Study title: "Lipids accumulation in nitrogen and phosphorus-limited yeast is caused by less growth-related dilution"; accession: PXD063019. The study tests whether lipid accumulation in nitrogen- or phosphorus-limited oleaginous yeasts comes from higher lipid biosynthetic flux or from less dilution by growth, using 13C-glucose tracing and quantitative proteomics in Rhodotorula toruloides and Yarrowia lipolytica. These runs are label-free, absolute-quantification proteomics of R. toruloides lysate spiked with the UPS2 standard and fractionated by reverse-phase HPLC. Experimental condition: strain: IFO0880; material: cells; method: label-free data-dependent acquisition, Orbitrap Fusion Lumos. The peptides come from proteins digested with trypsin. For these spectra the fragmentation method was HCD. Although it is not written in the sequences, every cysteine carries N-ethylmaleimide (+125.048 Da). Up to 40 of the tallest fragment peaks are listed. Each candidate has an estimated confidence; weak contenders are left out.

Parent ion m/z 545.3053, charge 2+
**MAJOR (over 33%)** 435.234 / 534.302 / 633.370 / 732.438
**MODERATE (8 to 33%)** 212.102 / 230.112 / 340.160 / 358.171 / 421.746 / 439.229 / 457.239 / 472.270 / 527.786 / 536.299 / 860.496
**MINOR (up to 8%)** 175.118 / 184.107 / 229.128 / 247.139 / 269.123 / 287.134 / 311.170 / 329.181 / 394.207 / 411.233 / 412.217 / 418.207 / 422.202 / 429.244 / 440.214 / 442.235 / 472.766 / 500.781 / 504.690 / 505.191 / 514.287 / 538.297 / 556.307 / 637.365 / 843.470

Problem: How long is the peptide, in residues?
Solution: Number of residues: 10.

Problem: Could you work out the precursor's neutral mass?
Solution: 1088.596 Da, obtained as 2 × (m/z − 1.00728).

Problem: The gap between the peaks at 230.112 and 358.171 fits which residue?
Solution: It works out to 128.059, which fits glutamine (Q) (residue mass 128.059).

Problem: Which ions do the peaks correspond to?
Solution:
y5: 633.370
y6: 732.438
y3: 435.234
y4: 534.302
y7: 860.496
b4-H2O: 340.160
b3-H2O: 212.102
b3: 230.112
b5: 457.239
y8-H2O++: 472.270
b5-H2O: 439.229
precursor-H2O++: 536.299
b4: 358.171
a5: 429.244
b6-H2O: 538.297
b6: 556.307
y3-NH3: 418.207
y7-NH3: 843.470
y1: 175.118
internal TQV-H2O: 311.170
b7-H2O: 637.365
internal TQV: 329.181
internal GTQ-H2O: 269.123
y9-H2O++: 500.781
internal GTQ: 287.134
b5-NH3: 440.214
y8-NH3++: 472.766

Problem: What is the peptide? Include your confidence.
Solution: AGTQVVVPYR
Chance of being right: 0.99

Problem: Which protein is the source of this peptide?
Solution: NADH dehydrogenase (Ubiquinone) 1 alpha subcomplex 9 (Rt10032_c08g3510, A0A511KGJ6, Rhodotorula toruloides), residues 77 to 86 (other genes whose proteins hold it: 1).

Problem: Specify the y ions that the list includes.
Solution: y1, y3, y4, y5, y6 and y7.

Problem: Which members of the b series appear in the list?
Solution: b3, b4, b5 and b6.